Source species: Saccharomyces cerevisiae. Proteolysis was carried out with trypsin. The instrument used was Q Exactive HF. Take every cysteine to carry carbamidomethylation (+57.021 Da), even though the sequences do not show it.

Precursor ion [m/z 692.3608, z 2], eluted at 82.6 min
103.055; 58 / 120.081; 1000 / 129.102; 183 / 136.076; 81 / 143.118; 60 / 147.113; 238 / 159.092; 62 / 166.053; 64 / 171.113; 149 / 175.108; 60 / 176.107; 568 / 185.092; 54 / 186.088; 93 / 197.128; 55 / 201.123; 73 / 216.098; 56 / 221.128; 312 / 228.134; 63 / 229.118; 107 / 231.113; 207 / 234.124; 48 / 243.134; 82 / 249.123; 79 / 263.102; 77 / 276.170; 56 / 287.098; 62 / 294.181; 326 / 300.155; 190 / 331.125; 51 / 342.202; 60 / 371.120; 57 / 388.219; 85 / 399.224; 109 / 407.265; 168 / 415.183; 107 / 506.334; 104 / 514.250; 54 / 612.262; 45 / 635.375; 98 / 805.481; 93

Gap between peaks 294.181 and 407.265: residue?
They sit 113.084 apart, and that matches leucine or isoleucine (L/I) (residue mass 113.084).

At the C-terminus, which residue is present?
Lysine, i.e. K.

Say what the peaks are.
120.081 [imm. F], 294.181 [y2], 221.128 [a2], 147.113 [y1], 231.113 [b2-H2O], 300.155 [internal-GLE], 129.102 [y1-H2O], 407.265 [y3], 171.113 [internal-GL], 399.224 [internal-GLEV], 229.118 [internal-EV], 415.183 [internal-DGLE], 506.334 [y4], 635.375 [y5], 805.481 [y7], 243.134 [internal-LE], 249.123 [b2], 201.123 [internal-EV-CO], 287.098 [internal-NDG], 143.118 [internal-GL-CO], 342.202 [internal-LEV], 276.170 [y2-H2O], 216.098 [internal-TN], 331.125 [internal-TND]

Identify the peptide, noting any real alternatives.
FTTNDGLEVIFK (confidence 0.99)

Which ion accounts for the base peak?
The peak at m/z 120.081 belongs to imm. F, i.e. the immonium ion of phenylalanine.

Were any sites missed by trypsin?
Zero.

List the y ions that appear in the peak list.
y1, y2, y3, y4, y5 and y7.

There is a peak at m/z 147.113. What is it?
For m/z 147.113, the assignment is y1: the last residue (K), charge 1+.